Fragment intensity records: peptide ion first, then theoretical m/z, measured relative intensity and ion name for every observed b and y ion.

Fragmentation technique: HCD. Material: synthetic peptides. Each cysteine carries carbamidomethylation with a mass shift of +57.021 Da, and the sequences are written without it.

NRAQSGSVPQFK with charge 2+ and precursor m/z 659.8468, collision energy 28
[147.11,111] "y1"
[294.18,278] "y2"
[519.29,722] "y4"
[701.33,56] "b7"
[800.40,1000] "b8"
[1025.51,333] "b10"
[1172.58,111] "b11"

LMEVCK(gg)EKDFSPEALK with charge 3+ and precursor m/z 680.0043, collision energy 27
[147.11,150] "y1"
[245.13,170] "b2"
[374.17,70] "b3"
[557.33,90] "y5"
[644.36,90] "y6"
[703.37,120] "y11 2+"
[783.39,390] "y12 2+"
[791.43,110] "y7"
[832.92,380] "y13 2+"
[897.44,1000] "y14 2+"
[906.46,150] "y8"
[962.96,400] "y15 2+"

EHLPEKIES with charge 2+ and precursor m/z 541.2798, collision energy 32
[106.05,50] "y1"
[235.09,50] "y2"
[267.11,1000] "b2"
[348.18,20] "y3"
[380.19,680] "b3"
[424.24,40] "b7 2+"
[476.27,120] "y4"
[476.76,60] "y8 2+"
[488.76,40] "b8 2+"
[605.31,50] "y5"
[606.29,60] "b5"
[702.37,710] "y6"
[734.38,40] "b6"
[815.45,250] "y7"
[847.47,40] "b7"
[976.51,10] "b8"